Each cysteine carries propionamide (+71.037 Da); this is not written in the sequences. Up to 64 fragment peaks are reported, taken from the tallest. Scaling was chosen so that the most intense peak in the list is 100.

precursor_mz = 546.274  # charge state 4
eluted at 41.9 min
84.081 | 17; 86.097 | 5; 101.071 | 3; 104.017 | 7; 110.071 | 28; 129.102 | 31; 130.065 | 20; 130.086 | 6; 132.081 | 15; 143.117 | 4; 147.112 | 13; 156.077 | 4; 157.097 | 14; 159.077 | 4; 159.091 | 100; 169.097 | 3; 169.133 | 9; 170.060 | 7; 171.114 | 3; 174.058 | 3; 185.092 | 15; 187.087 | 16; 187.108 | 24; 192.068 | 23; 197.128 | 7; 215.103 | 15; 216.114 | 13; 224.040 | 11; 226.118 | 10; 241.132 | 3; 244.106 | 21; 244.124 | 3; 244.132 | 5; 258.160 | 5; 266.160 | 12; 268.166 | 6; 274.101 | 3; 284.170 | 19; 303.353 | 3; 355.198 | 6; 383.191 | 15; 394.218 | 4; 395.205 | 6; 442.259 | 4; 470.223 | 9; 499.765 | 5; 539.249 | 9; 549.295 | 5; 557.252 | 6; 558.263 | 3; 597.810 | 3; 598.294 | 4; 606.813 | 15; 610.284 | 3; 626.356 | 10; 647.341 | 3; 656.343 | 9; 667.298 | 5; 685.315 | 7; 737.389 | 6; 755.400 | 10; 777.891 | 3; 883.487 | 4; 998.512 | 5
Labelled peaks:
m/z 84.081: Imm-K-17
m/z 86.097: Imm-L/I
m/z 101.071: Imm-Q
m/z 110.071: Imm-H
m/z 129.102: y_1-18
m/z 130.086: y_1-17
m/z 143.117: int VA-28
m/z 147.112: y_1
m/z 157.097: a_2
m/z 159.077: int SA
m/z 159.091: Imm-W
m/z 169.133: int PV-28
m/z 171.114: int VA
m/z 185.092: b_2
m/z 187.108: int VD-28
m/z 197.128: int PV
m/z 215.103: int VD
m/z 216.114: int GW-28
m/z 244.106: int GW
m/z 266.160: y_2-18
m/z 268.166: int PVA
m/z 274.101: int ADS
m/z 284.170: y_2
m/z 355.198: b_4
m/z 383.191: int PVAD
m/z 394.218: y_3-18
m/z 395.205: y_3-17
m/z 442.259: y_7(2+)
m/z 470.223: b_5
m/z 499.765: y_8(2+)
m/z 539.249: b_6-18
m/z 549.295: y_9(2+)
m/z 557.252: b_6
m/z 597.810: y_10-18(2+)
m/z 598.294: y_10-17(2+)
m/z 606.813: y_10(2+)
m/z 610.284: b_7-18
m/z 626.356: y_5
m/z 647.341: y_11-18(2+)
m/z 656.343: y_11(2+)
m/z 667.298: b_8-18
m/z 685.315: b_8
m/z 737.389: y_6-18
m/z 755.400: y_6
m/z 777.891: y_13(2+)
m/z 883.487: y_7
m/z 998.512: y_8
Peptide matches: {"SPVADSAGWVDVDKETLQHK": "99%"}
Elemental formula: C95H148N26O33 | Explained intensity: 79% | Bonds covered: 15 of 19 | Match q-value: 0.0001 | From protein: Sulfide:quinone oxidoreductase, mitochondrial (Sqor, Q9R112) | Taxon: Mus musculus | Precursor neutral mass: 2181.067 Da

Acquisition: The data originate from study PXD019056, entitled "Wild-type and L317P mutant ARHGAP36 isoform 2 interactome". The sample was obtained from Mus musculus. The sample: strain: NIH-3T3; material: fibroblast cells; treatment: retroviral transduction of ARHGAP36-LAP; time: 24 hours after transduction; medium: DMEM with 10% calf serum; extract: LAP tandem affinity purification (anti-GFP and S-protein beads), on-bead digest. Enzyme used for proteolysis: trypsin.